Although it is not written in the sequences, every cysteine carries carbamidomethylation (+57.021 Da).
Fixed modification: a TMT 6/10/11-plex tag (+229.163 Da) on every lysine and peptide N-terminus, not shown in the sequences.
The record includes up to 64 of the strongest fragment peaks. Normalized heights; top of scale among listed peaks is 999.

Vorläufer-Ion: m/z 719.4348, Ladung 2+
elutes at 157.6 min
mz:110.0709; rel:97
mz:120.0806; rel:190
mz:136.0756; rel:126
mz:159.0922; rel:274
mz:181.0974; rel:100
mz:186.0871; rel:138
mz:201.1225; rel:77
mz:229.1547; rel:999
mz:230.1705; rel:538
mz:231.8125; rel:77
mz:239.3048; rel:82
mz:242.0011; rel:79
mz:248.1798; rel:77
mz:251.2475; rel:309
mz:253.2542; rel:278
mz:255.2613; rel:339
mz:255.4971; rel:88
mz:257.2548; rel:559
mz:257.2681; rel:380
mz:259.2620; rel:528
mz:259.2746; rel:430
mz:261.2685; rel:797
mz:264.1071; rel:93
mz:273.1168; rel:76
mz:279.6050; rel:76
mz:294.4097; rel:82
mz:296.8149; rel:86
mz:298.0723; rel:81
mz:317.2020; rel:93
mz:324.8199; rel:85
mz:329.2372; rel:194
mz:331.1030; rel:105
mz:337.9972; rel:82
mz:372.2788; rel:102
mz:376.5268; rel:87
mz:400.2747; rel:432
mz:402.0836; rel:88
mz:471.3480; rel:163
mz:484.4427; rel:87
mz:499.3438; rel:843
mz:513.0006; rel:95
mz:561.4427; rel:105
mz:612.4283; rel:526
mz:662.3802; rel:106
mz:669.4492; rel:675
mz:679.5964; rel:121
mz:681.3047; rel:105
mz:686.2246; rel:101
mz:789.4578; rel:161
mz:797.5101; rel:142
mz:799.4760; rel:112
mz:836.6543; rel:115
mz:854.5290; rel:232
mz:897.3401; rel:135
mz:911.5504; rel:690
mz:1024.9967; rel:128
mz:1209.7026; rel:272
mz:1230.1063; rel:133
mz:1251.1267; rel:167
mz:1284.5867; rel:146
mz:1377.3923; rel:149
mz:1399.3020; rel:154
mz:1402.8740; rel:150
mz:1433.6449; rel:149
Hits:
  VAVLGAGGGIGQPL - 0.99
Formula: C62[13C]4H113N16[15N]O18
Monoisotopic mass: 1436.8554 Da
Intensity explained: 40%
Bond coverage: 9 of 13
From protein: Malate dehydrogenase (MGAL_10B042068, A0A8B6C2Y2)
Location: 31-44
Assignments:
* 186.0871 = internal GAG
* 229.1547 = y2
* 230.1705 = tag ion
* 329.2372 = b1
* 372.2788 = a2
* 400.2747 = b2
* 471.3480 = a3
* 499.3438 = b3
* 612.4283 = b4
* 669.4492 = b5
* 797.5101 = b7
* 854.5290 = b8
* 911.5504 = b9

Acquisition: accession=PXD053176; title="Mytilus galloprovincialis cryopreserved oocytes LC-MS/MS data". In terms of species, the sample is from Mytilus galloprovincialis. Conditions of this sample: material: oocytes; multiplexed conditions: seawater control, DMSO 1.5 M, ethylene glycol 1.5 M, each cryoprotectant with flash freezing or monitored slow freezing; fraction: 6. The proteins underwent trypsin digestion. Measurements were performed with LTQ Orbitrap Elite as the instrument.